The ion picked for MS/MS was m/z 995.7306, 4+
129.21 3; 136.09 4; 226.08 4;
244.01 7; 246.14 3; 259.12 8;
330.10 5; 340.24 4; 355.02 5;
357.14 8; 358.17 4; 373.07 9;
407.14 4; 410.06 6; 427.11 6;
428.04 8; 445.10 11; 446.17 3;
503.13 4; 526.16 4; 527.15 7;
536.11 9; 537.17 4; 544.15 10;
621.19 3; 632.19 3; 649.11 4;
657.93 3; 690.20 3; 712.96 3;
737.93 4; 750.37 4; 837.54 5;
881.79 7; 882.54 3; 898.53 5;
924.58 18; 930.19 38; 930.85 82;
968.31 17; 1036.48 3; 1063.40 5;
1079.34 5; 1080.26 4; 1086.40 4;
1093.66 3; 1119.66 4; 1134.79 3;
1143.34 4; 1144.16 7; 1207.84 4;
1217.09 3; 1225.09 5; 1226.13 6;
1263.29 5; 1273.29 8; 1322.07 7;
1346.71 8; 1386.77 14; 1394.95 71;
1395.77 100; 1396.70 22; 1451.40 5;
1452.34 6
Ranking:
1. SGNADVYENEIPGGQYTNLHFQAHSMGLGNKFKEVK (secure, 99%)
Calculated monoisotopic mass: 3978.8959 Da
Error: -0.7 ppm
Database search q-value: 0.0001
Order not fixed by the main ion series: S1-N3, Y7-E10, P12-Q15, Y16-F21, Q22-A23, S25-M26, G27-E34, V35-K36
Explained peaks:
129.21 3 (?); 136.09 4 (imm. Y); 226.08 4 (?);
244.01 7 (?); 246.14 3 (y_2); 259.12 8 (b_3);
330.10 5 (b_4); 340.24 4 (?); 355.02 5 (?);
357.14 8 (y_3-H2O); 358.17 4 (?); 373.07 9 (?);
407.14 4 (?); 410.06 6 (?); 427.11 6 (b_5-H2O);
428.04 8 (b_5-NH3); 445.10 11 (b_5); 446.17 3 (b_5 iso1);
503.13 4 (?); 526.16 4 (b_6-H2O); 527.15 7 (b_6-NH3);
536.11 9 (?); 537.17 4 (?); 544.15 10 (b_6);
621.19 3 (?); 632.19 3 (?); 649.11 4 (?);
657.93 3 (?); 690.20 3 (b_7-NH3); 712.96 3 (?);
737.93 4 (y_13(2+)); 750.37 4 (?); 837.54 5 (y_15(2+));
881.79 7 (?); 882.54 3 (?); 898.53 5 (?);
924.58 18 (y_25-NH3(3+) or y_25-H2O(3+)); 930.19 38 (y_25(3+)); 930.85 82 (?);
968.31 17 (y_26(3+)); 1036.48 3 (?); 1063.40 5 (?);
1079.34 5 (b_10); 1080.26 4 (b_10 iso1); 1086.40 4 (?);
1093.66 3 (?); 1119.66 4 (y_10); 1134.79 3 (?);
1143.34 4 (?); 1144.16 7 (?); 1207.84 4 (?);
1217.09 3 (?); 1225.09 5 (y_21(2+)); 1226.13 6 (?);
1263.29 5 (?); 1273.29 8 (?); 1322.07 7 (b_24(2+));
1346.71 8 (?); 1386.77 14 (?); 1394.95 71 (y_25(2+));
1395.77 100 (?); 1396.70 22 (?); 1451.40 5 (?);
1452.34 6 (?)

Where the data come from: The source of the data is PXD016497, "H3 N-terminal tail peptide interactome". Derived from Xenopus laevis. Digestion was done with trypsin. Instrument used: Orbitrap Fusion. Fragmentation used: HCD. Low-resolution MS/MS; allow 0.5 m/z on fragment masses.